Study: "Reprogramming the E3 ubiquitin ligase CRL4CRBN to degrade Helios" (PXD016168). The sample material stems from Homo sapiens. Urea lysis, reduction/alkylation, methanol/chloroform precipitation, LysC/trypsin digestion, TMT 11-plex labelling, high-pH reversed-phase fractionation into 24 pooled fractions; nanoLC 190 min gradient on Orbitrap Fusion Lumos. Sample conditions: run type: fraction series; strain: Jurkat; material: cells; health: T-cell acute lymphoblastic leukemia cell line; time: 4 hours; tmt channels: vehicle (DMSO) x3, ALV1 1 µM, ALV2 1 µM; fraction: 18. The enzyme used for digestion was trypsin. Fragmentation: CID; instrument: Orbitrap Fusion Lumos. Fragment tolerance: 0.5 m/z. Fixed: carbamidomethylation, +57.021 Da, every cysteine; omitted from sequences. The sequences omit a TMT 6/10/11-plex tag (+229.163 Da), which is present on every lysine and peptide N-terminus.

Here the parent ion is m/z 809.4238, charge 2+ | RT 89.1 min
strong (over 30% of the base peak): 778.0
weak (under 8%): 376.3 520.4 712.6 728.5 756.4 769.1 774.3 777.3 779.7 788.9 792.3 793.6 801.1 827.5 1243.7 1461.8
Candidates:
* M[Oxidation]GMSFGLESGK (weak, 40%)
* MGM[Oxidation]SFGLESGK (very weak, 20%)
Ions assigned (first sequence): y3+ 520.4 | y1+ 376.3